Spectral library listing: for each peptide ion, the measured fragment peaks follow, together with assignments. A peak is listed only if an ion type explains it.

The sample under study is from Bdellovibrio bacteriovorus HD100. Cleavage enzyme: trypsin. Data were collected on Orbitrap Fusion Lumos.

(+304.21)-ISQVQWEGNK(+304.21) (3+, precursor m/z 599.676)
159.091 63 Imm-W
305.213 29 whole tag
390.303 12 a(1)
418.297 45 b(1)
451.319 55 y(1)
487.319 10 b(2)-H2O
505.330 17 b(2)
565.361 18 y(2)
605.397 9 a(3)
615.378 12 b(3)-H2O
622.383 75 y(3)
633.388 100 b(3)
704.461 10 a(4)
732.457 49 b(4)
751.426 28 y(4)
832.520 11 a(5)
860.515 51 b(5)
920.484 4 y(5)-NH3
937.505 15 y(5)
Estimated probability: 99%

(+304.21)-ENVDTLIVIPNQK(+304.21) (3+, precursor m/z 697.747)
212.102 8 internal PN
305.214 9 whole tag
340.161 3 internal PNQ
347.214 4 y(3) 2+
387.227 6 y(4)-NH3 2+
395.740 29 y(4) 2+
451.319 25 y(1)
548.299 13 b(2)
562.350 6 y(2)-NH3
579.378 18 y(2)
647.368 11 b(3)
676.396 3 y(3)-NH3
693.421 14 y(3)
762.394 22 b(4)
773.445 6 y(4)-NH3
790.472 100 y(4)
845.431 37 b(5)-H2O
863.441 56 b(5)
903.560 9 y(5)
958.515 8 b(6)-H2O
976.525 67 b(6)
1089.610 26 b(7)
1188.678 11 b(8)
Estimated probability: 99%

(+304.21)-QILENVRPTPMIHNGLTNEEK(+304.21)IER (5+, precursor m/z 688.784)
110.071 43 Imm-H
251.149 3 internal IH
252.108 5 internal HN
305.214 5 whole tag
425.277 5 y(4) 2+
433.273 12 b(1)
489.798 5 y(5) 2+
546.355 14 b(2)
579.352 9 b(7) 2+
581.980 29 y(12) 3+
661.864 26 y(8) 2+
678.401 40 b(9) 2+
685.381 23 parent-NH3 5+
685.580 47 parent-NH3 5+ M+1
718.412 10 y(9) 2+
746.916 54 y(10) 2+
792.448 100 b(11) 2+
795.426 17 y(11)-NH3 2+
803.938 91 y(11) 2+
848.989 99 b(12) 2+
872.468 22 y(12) 2+
965.518 6 y(22) 3+
965.854 17 y(22) 3+ M+1
1003.216 5 y(23) 3+
Estimated probability: 99%

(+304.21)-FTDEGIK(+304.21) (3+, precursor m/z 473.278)
217.082 2 internal TD
245.077 4 internal DE
282.706 2 y(2) 2+
305.214 11 whole tag
424.286 5 a(1)
451.319 100 y(1)
452.283 18 b(1)
535.317 6 b(2)-H2O
553.331 11 b(2)
564.401 6 y(2)
621.425 12 y(3)
650.345 3 b(3)-H2O
668.357 43 b(3)
769.403 3 a(4)
797.400 12 b(4)
826.427 2 a(5)
836.411 5 b(5)-H2O
854.420 36 b(5)
Estimated probability: 98%

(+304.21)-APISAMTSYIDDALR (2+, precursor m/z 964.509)
175.118 9 y(1)
211.144 2 internal PI
271.176 3 y(2)-NH3
305.213 13 whole tag
348.256 29 a(1)
359.239 47 y(3)
369.213 4 internal PISA
376.251 100 b(1)
473.303 6 b(2)
474.266 39 y(4)
558.393 4 a(3)
572.265 3 y(5)-NH3
586.389 11 b(3)
589.289 3 y(5)
673.420 3 b(4)
702.375 3 y(6)
744.454 8 b(5)
865.438 3 y(7)
866.444 3 y(7) M+1
875.496 5 b(6)
952.471 3 y(8)
956.003 7 parent-NH3 2+
976.547 2 b(7)
1045.568 3 b(8)-H2O
1053.516 4 y(9)
1184.556 4 y(10)
1226.633 3 b(9)
1255.598 4 y(11)
1342.632 10 y(12)
1535.752 6 y(14)-NH3
1552.764 29 y(14)
Estimated probability: 99%